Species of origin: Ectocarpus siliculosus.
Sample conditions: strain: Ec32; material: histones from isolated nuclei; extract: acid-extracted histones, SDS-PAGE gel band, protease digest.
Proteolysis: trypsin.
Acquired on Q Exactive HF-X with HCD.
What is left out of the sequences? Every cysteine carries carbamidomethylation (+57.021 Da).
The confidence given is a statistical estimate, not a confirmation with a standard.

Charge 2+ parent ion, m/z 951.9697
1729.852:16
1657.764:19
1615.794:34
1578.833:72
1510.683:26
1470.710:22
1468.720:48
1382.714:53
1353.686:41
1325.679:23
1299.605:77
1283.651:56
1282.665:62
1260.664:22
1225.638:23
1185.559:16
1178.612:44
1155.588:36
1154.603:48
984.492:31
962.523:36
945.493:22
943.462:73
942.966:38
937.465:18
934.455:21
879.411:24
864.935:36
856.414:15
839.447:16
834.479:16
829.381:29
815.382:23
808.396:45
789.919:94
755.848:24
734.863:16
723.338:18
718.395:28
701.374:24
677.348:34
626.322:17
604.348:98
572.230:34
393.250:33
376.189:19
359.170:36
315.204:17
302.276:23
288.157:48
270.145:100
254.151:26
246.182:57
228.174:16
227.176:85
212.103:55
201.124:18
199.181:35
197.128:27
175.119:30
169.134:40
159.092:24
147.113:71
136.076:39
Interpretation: unidentified